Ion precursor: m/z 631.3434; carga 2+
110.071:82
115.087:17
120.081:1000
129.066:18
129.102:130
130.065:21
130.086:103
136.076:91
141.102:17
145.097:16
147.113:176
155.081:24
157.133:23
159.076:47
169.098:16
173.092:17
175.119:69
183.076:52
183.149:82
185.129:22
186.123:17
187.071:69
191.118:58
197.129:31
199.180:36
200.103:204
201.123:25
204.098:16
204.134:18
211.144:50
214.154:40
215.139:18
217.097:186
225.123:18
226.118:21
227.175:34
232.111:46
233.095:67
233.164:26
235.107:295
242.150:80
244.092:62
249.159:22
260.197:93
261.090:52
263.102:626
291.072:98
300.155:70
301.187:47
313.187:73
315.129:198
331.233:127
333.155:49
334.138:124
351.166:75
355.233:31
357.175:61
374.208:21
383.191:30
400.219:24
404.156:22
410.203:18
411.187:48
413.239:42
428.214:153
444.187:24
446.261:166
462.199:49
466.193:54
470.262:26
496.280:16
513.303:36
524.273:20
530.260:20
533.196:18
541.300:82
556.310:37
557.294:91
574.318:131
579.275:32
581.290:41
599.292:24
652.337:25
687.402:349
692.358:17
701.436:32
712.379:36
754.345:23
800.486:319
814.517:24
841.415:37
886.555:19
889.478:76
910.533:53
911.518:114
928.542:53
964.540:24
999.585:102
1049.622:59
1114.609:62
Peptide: FDAQLLQDALK, possible / FDAQILQDALK, possible
Annotated peaks (best match): 120.081 imm F, 263.102 b2, 687.402 y6, 800.486 y7, 235.107 a2, 200.103 internal AQ, 315.129 internal DAQ, 147.113 y1, 446.261 y4, 428.214 internal DAQL, 574.318 y5, 129.102 y1-H2O, 331.233 y3, 334.138 b3, 911.518 y8-NH3, 130.086 y1-NH3, 999.585 y9, 260.197 y2, 557.294 y5-NH3, 242.150 internal QL, 313.187 internal AQL, 300.155 internal DAL, 187.071 internal DA, 1114.609 y10, 244.092 internal QD, 357.175 internal LQD, 910.533 y8-H2O, 928.542 y8, 462.199 b4, 159.076 internal DA-CO, 214.154 internal QL-CO, 556.310 y5-H2O, 199.180 internal LL-CO, 227.175 internal LL, 355.233 internal QLL, 470.262 internal LLQD, 444.187 b4-H2O, 157.133 internal AL-CO, 185.129 internal AL

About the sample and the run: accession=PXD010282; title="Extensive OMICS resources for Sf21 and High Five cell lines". Organisms in this study: Spodoptera frugiperda and Trichoplusia ni. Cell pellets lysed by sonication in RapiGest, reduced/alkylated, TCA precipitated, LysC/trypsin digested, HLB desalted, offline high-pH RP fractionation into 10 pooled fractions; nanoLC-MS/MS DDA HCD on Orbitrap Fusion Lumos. Digestion enzyme: trypsin. The software merged each recognised isotope cluster into one peak at charge 1.